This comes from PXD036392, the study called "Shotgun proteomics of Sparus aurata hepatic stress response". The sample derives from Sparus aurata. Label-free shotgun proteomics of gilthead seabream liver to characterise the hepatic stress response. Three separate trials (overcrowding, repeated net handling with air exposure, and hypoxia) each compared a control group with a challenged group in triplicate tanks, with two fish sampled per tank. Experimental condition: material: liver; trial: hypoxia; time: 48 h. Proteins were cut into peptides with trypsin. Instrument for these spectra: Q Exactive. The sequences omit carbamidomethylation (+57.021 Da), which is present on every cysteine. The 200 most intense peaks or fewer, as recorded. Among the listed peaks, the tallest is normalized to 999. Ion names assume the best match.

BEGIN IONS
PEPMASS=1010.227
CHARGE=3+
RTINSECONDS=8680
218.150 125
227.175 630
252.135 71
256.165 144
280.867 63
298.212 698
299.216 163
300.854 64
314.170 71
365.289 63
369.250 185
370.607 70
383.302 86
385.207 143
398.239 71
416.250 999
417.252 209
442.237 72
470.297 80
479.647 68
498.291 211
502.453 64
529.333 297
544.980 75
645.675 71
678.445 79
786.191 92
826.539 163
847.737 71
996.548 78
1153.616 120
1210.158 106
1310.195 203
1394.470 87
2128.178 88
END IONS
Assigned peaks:
218.150 y2 +AK
416.250 y4 +PT
529.333 y5 +L
826.539 y8 +ALL
227.175 b2 +II
298.212 b3 +A
398.239 y4-H2O
256.165 y5-H2O++
369.250 y7-H2O++
314.170 internal IAE
385.207 internal AIAE
299.216 b3 iso1
417.252 y4 iso1
First choice: IIAIAEINEALNSGDHQQTLAALLLPTAK
Reliability: weak, 60%
Other contenders: none of these [weak, 40%]
Neutral mass: 3027.659 Da